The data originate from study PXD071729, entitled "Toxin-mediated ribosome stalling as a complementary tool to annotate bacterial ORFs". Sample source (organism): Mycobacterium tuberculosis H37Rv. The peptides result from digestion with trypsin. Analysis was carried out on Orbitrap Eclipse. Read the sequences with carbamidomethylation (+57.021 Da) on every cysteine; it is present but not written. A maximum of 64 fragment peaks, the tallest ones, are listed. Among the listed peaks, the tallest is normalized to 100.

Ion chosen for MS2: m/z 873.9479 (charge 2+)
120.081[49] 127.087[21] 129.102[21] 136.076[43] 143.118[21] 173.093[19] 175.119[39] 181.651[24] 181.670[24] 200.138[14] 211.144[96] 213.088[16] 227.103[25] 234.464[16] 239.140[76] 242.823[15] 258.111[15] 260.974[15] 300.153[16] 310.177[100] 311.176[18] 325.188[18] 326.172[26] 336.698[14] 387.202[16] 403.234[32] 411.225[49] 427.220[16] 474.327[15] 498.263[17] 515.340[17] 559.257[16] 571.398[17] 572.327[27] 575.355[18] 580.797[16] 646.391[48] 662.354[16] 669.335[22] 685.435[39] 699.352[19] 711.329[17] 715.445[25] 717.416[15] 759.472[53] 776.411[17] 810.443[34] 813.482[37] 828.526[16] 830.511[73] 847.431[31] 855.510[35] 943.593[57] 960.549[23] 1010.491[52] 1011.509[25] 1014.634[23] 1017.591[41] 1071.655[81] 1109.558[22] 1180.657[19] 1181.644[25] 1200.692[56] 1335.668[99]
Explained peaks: 175.119 y1 +R | 575.355 y5 | 646.391 y6 +A | 759.472 y7 +L | 830.511 y8 +A | 943.593 y9 +L | 1014.634 y10 +A | 1071.655 y11 +G | 1200.692 y12 +E | 813.482 y8-17 | 258.111 int(EGA)
ID: ENSDTEGALALASSLLR (almost certain, 99%)
Modified residues: none | Theoretical neutral mass: 1745.8796 Da | Mass error: +1.0 ppm | Backbone bonds with an ion: 9 of 16 | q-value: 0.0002 | Protein match: Probable transcriptional regulatory protein (Probably LuxR/UhpA-family) (Rv0386, O53720) | Protein positions: 567-583 | Taxon: Mycobacterium tuberculosis | Order not fixed by the main ion series: E1-T5, S13-L16